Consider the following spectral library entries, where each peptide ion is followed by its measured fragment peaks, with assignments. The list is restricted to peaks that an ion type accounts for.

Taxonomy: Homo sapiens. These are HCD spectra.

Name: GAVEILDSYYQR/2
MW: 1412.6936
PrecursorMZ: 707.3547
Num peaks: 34
101.071 3 a2
102.055 2 imm E
129.066 3 b2
136.076 7 imm Y
143.118 3 AV-CO internal
171.112 2 AV internal
175.119 18 y1
201.124 7 VE-CO internal
215.140 12 EI-CO internal
227.176 2 IL internal
228.134 53 b3
229.118 36 VE internal
243.134 8 EI internal
286.150 4 y2-NH3
300.155 3 AVE internal
303.177 10 y2
329.183 18 a4
339.165 6 b4-H2O
342.202 10 VEI internal
357.177 51 b4
442.265 15 a5
452.249 3 b5-H2O
466.241 12 y3
470.260 20 b5
629.301 13 y4
716.335 61 y5
813.348 2 y6-H2O
814.343 3 y6-NH3
831.364 86 y6
926.429 4 y7-H2O
927.417 3 y7-NH3
944.447 100 y7
1057.532 49 y8
1186.574 22 y9
How sure: 99%

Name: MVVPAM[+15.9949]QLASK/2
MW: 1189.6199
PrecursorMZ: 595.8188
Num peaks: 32
129.103 6 y1-H2O
141.103 2 PA-CO internal
147.113 4 y1
169.097 3 PA internal
169.134 1 VP-CO internal
197.129 1 VP internal
203.122 73 a2
231.117 100 b2
234.145 4 y2
305.182 3 y3
316.132 4 PAM[+15.9949] internal
330.186 10 b3
399.230 8 y8-CH4SO 2+
418.267 4 y4
422.221 2 y8-H2O 2+
431.229 64 y8 2+
444.191 5 PAM[+15.9949]Q internal
448.766 1 y9-CH4SO 2+
480.764 20 y9 2+
546.327 3 y5
557.279 6 PAM[+15.9949]QL internal
628.316 6 PAM[+15.9949]QLA internal
629.361 3 y6-CH4SO
693.360 7 y6
700.401 3 y7-CH4SO
764.396 10 y7
797.453 37 y8-CH4SO
843.438 3 y8-H2O
861.451 98 y8
896.520 8 y9-CH4SO
960.521 19 y9
1059.579 1 y10
How sure: 99%

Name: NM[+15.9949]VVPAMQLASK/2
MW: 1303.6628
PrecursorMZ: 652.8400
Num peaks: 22
198.087 3 b2-CH4SO
245.058 5 b2-NH3
262.086 68 b2
297.157 7 b3-CH4SO
333.162 3 a3
344.127 7 b3-NH3
346.179 3 M[+15.9949]VV internal
361.154 56 b3
418.266 7 y4
423.231 5 y8 2+
428.197 6 PAMQ internal
432.228 5 a4
443.197 3 b4-NH3
460.223 9 b4
541.280 7 PAMQL internal
546.325 5 y5
612.318 7 PAMQLA internal
677.370 5 y6
827.442 3 y8-H2O
845.456 100 y8
944.526 26 y9
1043.598 19 y10
How sure: 99%